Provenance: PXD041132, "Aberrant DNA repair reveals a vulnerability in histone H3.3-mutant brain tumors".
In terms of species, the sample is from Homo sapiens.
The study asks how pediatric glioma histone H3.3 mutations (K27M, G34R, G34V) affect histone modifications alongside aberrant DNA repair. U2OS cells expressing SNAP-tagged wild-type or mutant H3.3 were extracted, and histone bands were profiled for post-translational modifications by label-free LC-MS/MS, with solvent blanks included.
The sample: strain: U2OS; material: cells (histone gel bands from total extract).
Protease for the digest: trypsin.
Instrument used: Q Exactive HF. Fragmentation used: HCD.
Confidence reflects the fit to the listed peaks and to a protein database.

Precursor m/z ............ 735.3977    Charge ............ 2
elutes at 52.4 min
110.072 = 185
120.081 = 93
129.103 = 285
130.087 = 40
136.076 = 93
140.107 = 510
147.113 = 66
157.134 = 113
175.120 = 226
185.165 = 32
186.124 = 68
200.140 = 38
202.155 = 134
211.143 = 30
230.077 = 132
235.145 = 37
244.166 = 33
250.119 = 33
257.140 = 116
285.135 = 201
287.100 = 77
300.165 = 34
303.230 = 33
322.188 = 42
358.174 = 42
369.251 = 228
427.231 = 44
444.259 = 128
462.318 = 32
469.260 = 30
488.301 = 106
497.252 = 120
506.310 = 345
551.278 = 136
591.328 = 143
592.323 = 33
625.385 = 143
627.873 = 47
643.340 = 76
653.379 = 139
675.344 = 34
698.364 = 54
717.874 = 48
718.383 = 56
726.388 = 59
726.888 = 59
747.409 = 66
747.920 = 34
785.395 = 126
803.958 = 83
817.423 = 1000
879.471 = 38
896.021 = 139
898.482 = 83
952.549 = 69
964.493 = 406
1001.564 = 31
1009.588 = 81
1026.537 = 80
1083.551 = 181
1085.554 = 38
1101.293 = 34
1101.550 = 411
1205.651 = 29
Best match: K[+56.0262]K[+56.0262]HFPEFPATR (confidence 90%)
Elemental formula: C70H104N18O17
Theoretical neutral mass: 1468.7827 Da
Mass error: -1.2 ppm
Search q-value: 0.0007
Protein: Coiled-coil domain-containing protein 50 (CCDC50, Q8IVM0)
Residues: 128-138
Protein's organism: Homo sapiens
Residues whose order the peaks leave open: P5-E6, P8-T10
Peak assignments:
175.12	y1
444.26	y4
591.33	y5
817.42	y7
964.49	y8
1101.55	y9
551.28	y9++
643.34	y10++
369.25	b2
506.31	b3
653.38	b4
879.47	b6
1026.54	b7
427.23	y4-NH3
488.30	b3-H2O
157.13	a1
625.39	a4
726.89	parent-NH3++
257.14	int. HF-CO
285.14	int. HF
322.19	int. K[+56.0262]H
469.26	int. K[+56.0262]HF
110.07	imm(H)
120.08	imm(F)